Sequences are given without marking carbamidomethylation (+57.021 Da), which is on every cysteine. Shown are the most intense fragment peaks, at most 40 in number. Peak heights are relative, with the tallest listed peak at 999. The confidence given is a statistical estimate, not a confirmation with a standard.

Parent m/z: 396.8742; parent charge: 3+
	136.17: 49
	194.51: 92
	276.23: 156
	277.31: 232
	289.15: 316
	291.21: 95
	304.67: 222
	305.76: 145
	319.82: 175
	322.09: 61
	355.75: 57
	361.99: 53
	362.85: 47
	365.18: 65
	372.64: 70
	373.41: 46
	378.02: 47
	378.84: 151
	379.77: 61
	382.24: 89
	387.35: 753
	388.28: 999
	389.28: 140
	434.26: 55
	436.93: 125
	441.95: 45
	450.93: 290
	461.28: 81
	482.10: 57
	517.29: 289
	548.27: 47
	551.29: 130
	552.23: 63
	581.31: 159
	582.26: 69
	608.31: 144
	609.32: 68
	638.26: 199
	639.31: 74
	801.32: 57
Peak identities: y2 +NR at 289.15; y3 +V at 388.28; y4 +Y at 551.29; y4(2+) at 276.23; y5 +G at 608.31; y5(2+) at 304.67; b5 at 581.31; b5(2+) at 291.21; b6 +G at 638.26; b6(2+) at 319.82; b7 +Y at 801.32; b8(2+) +V at 450.93; Y immonium at 136.17; y3 13C at 389.28; y4 13C at 552.23; b5 13C at 582.26; y5 13C at 609.32; b6 13C at 639.31
Potential peptides:
1. GRFGYGYVNR (0.90)
Mods: none
Formula: C54H77N17O14
Calculated mass: 1187.5836 Da
Precursor error: +14.4 ppm
Backbone bonds with an ion: 4 of 9
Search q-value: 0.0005
Measured neutral mass: 1187.601 Da
Residues the ladder does not order: G1-Y5, N9-R10

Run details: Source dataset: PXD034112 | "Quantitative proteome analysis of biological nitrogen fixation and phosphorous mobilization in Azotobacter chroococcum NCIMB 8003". Label-free quantitative proteomics of the free-living diazotroph Azotobacter chroococcum grown under nitrogen-fixing (diazotrophic) and/or phosphorus-mobilizing conditions. Cells were sampled at matched growth and consumption rates to compare proteome changes between conditions. The dataset was later reanalysed to test how statistical methods affect functional enrichment. The sample: organism: Azotobacter chroococcum; strain: NCIMB 8003; material: cells. Proteins were digested with trypsin. MS/MS on Orbitrap Fusion, fragmentation by CID. Fragment masses are of low resolution, good to about 0.5 m/z.